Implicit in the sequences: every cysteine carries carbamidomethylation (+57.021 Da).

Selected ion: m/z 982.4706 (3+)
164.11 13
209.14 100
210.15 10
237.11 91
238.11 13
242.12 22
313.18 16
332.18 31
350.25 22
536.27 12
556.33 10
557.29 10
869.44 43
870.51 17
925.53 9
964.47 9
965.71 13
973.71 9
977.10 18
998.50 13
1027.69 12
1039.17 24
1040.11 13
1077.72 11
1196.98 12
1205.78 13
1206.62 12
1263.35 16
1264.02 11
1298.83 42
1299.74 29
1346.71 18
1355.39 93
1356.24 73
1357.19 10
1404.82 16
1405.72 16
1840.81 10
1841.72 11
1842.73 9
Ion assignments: none
What it could be: unassigned
Neutral mass: 2944.390 Da

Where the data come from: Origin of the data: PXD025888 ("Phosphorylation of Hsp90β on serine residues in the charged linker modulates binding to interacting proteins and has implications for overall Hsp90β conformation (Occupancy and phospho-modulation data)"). Sample from Homo sapiens. MS used: Orbitrap Fusion. The fragment scans are low resolution (about ±0.5 m/z).